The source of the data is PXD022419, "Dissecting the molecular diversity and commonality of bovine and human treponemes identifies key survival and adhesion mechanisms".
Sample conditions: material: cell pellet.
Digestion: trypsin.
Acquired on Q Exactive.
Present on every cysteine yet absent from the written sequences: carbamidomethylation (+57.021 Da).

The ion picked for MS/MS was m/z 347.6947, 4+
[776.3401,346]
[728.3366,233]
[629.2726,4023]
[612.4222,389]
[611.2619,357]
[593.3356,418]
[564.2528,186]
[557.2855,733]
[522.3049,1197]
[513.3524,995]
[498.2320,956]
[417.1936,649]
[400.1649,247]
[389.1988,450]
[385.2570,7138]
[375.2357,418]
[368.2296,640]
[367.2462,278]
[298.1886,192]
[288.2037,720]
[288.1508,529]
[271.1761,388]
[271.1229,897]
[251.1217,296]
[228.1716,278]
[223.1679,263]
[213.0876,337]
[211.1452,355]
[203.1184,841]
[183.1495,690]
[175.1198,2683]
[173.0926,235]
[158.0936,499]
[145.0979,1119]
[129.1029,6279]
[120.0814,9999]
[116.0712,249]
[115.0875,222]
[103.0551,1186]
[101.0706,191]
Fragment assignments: 175.12 y1 +R | 288.20 y2 +L | 385.26 y3 +P | 513.35 y4 +K | 612.42 y5 +V | 776.34 b6 | 158.09 y1-NH3 | 271.18 y2-NH3 | 367.25 y3-H2O | 368.23 y3-NH3 | 251.12 a2 | 183.15 int PL-CO | 211.15 int PL | 213.09 int PD | 228.17 int VK | 288.15 int MR | 417.19 int MRE | 498.23 int REPD | 120.08 imm(F)
Best match: FMREPDVKPLR
Confidence: 99%
PTMs: none; Monoisotopic mass: 1386.7442 Da; Cleavages seen: 5 of 10; Precursor neutral mass: 1386.750 Da; Residues the ladder does not order: F1-D6